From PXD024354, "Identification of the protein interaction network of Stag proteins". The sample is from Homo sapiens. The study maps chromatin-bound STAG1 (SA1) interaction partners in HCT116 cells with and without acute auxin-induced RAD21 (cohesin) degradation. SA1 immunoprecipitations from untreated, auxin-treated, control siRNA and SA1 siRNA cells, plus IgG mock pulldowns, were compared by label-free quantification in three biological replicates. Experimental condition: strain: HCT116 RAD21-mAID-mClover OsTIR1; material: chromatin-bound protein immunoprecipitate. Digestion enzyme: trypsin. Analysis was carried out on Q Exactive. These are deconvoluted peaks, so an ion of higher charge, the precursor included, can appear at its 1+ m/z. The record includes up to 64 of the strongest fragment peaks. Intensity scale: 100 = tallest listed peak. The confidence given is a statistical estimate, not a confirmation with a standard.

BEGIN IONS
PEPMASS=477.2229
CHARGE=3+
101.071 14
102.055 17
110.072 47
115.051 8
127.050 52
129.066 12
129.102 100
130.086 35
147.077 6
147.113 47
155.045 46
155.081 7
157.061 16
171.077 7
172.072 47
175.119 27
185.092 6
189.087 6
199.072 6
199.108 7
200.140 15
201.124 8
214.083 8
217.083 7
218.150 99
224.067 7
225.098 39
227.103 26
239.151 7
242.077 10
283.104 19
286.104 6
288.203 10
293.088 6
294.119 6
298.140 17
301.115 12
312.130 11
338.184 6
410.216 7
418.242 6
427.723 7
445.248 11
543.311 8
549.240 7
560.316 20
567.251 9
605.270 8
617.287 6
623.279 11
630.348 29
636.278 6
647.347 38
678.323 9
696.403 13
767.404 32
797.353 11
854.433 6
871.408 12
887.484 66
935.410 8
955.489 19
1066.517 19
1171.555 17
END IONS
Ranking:
#1 GNSSETSHSVPEAK [99%]
Chemical formula: C57H92N18O25
Calculated monoisotopic mass: 1428.6481 Da
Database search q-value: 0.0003
From protein: Msx2-interacting protein (SPEN, Q96T58)
Protein positions: 2303-2316
Species: Homo sapiens
Residues whose order the peaks leave open: G1-N2, S4-E5, V10-E12
Peak labels:
mz,ion
102.06,imm. E
110.07,imm. H
129.10,y1-H2O
130.09,y1-NH3
147.11,y1
155.05,b2-NH3
172.07,b2
200.14,y2-H2O
201.12,y2-NH3
218.15,y2
242.08,b3-NH3
294.12,int SHS-H2O
298.14,int PEA
312.13,int SHS
427.72,y8++
543.31,y5
630.35,y6
767.40,y7
854.43,y8
955.49,y9
1066.52,y10-H2O
1171.56,y11